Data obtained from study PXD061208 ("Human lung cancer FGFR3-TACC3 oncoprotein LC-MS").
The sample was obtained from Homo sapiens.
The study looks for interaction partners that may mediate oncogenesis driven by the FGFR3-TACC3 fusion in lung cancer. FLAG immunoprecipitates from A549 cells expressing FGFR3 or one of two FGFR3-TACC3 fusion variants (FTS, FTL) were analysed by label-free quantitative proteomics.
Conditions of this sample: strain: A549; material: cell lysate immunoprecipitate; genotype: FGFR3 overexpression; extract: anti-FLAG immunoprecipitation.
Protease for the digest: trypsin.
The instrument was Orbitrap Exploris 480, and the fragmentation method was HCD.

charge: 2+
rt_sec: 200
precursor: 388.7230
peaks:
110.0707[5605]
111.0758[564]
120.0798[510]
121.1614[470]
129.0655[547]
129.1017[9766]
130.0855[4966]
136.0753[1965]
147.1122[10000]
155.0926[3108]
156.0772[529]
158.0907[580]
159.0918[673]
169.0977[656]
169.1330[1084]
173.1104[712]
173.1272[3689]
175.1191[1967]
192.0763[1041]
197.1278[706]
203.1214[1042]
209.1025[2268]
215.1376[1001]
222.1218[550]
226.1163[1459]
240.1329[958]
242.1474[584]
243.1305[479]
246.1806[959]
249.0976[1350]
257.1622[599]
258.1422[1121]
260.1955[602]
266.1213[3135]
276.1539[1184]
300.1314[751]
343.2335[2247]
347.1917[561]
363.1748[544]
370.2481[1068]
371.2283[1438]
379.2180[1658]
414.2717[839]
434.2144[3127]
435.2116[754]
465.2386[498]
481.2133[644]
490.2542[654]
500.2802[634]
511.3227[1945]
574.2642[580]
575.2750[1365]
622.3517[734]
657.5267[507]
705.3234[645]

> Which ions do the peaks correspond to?
147.1122 [y1], 246.1806 [y2], 343.2335 [y3], 414.2717 [y4], 511.3227 [y5], 266.1213 [b2], 363.1748 [b3], 434.2144 [b4], 129.1017 [y1-H2O], 130.0855 [y1-NH3], 622.3517 [y6-NH3], 249.0976 [b2-NH3], 169.0977 [int PA], 169.1330 [int PV-CO], 197.1278 [int PV], 226.1163 [int QP], 110.0707 [immonium H], 111.0758 [immonium H iso1]

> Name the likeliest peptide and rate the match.
HQPAPVK, 95%

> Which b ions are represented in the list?
b2, b3 and b4.